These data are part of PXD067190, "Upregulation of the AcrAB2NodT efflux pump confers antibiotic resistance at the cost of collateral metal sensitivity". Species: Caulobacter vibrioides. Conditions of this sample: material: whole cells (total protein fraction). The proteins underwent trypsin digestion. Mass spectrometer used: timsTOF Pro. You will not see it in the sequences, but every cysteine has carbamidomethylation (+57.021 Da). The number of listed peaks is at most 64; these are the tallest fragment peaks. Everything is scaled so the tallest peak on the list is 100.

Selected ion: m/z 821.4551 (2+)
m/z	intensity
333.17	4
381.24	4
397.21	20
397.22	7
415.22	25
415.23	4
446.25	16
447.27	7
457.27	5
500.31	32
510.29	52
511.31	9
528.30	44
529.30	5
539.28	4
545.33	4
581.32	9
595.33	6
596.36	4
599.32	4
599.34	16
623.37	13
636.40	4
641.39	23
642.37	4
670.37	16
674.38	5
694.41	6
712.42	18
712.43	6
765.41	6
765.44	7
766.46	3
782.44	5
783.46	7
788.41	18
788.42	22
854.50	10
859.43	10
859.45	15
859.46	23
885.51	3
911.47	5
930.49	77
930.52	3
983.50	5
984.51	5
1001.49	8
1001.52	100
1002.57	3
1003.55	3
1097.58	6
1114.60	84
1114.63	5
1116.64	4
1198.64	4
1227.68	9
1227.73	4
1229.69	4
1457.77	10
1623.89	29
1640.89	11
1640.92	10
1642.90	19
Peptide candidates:
#1 IAETIIAAANEVIEGK | 99%
Modified residues: none; Elemental formula: C72H124N18O25; Calculated monoisotopic mass: 1640.8985 Da; Explained intensity: 67%; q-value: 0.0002; Source protein: Fumarate hydratase class II (fumC, Q9A6I5); Residues: 69-84; Protein's organism: Caulobacter vibrioides; Observed mass: 1640.896 Da
Marked peaks: 397.21 b4-18, 415.22 b4, 457.27 internal-ETII, 500.31 a5, 510.29 b5-18, 528.30 b5, 545.33 y5, 623.37 b6-18, 641.39 b6, 674.38 y6, 694.41 b7-18, 712.42 b7, 765.44 b8-18, 783.46 b8, 788.42 y7, 854.50 b9, 859.46 y8, 930.49 y9, 983.50 y10-18, 984.51 y10-17, 1001.52 y10, 1097.58 b11, 1114.60 y11, 1227.68 y12, 1457.77 y14